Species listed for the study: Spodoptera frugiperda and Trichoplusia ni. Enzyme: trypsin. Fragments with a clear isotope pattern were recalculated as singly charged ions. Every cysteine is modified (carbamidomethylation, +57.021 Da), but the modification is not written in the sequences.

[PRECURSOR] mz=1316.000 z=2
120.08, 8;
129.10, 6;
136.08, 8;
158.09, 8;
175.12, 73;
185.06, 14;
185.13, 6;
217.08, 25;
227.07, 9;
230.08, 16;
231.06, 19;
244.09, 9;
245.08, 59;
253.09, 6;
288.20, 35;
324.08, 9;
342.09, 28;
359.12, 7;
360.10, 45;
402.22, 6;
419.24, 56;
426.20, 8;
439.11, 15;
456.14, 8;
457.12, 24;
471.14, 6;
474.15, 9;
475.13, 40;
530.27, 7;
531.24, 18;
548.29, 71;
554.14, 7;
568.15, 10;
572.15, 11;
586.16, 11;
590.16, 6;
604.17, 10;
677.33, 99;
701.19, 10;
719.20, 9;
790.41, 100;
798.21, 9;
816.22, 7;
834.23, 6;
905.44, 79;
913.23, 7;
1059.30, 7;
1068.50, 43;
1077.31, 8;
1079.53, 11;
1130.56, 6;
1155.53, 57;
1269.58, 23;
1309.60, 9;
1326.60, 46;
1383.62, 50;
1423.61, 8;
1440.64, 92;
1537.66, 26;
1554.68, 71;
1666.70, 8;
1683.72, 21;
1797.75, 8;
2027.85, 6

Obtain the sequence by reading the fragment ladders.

In neutral form, the 2+ precursor at m/z 1316.000 has a mass of 2629.985 Da.

The y ions, taken from the C-terminus, build up from water plus a proton (19.018):
y1 175.12: +156.10 = R
y2 288.20: +113.08 = L/I
y3 419.24: +131.04 = M
y4 548.29: +129.05 = E
y5 677.33: +129.04 = E
y6 790.41: +113.08 = L/I
y7 905.44: +115.03 = D
y8 1068.50: +163.06 = Y
y9 1155.53: +87.03 = S
y10 1269.58: +114.05 = N
y11 1326.60: +57.02 = G
y12 1383.62: +57.02 = G
y13 1440.64: +57.02 = G
y14 1554.68: +114.04 = N
y15 1683.72: +129.04 = E
Last y -> MH+ (whole peptide): 947.27 = a stretch of undetermined residues

b series, reading in from the N-terminus, initial value a proton (1.007):
b2 245.08: +244.07 = a gap (could be D + E, or M(+15.99) + P, in either order)
b3 360.10: +115.02 = D
b4 475.13: +115.03 = D
b5 604.17: +129.04 = E
b6 719.20: +115.03 = D
b7 834.23: +115.03 = D
b9 1077.31: +243.08 = a gap (could be D + Q, or E + N, in either order)

From b 834.23, y 1683.72 and the neutral mass: 114.05 = N

So far the sequence reads [244.07 Da]DDEDDNENGGGNSYDLEEMLR, with masses in place of the unread parts. L = Leu or Ile.

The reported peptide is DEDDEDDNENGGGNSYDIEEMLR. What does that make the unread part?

Gap 244.07 -> DE (244.070)
Peptide mass: 2629.983 Da (calculated).

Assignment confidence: confident, 99%
Explained peaks: 136.08 immonium Y, 158.09 y(1)-NH3, 175.12 y(1), 217.08 a(2), 227.07 b(2)-H2O, 230.08 int. DN, 231.06 int. DD, 244.09 int. NE, 245.08 b(2), 288.20 y(2), 342.09 b(3)-H2O, 359.12 int. DNE, 360.10 b(3), 402.22 y(3)-NH3, 419.24 y(3), 457.12 b(4)-H2O, 474.15 int. EDDN, 475.13 b(4), 530.27 y(4)-H2O, 548.29 y(4), 586.16 b(5)-H2O, 604.17 b(5), 677.33 y(5), 701.19 b(6)-H2O, 719.20 b(6), 790.41 y(6), 816.22 b(7)-H2O, 834.23 b(7), 905.44 y(7), 1059.30 b(9)-H2O, 1068.50 y(8), 1077.31 b(9), 1155.53 y(9), 1269.58 y(10), 1326.60 y(11), 1383.62 y(12), 1423.61 y(13)-NH3, 1440.64 y(13), 1537.66 y(14)-NH3, 1554.68 y(14), 1666.70 y(15)-NH3, 1683.72 y(15)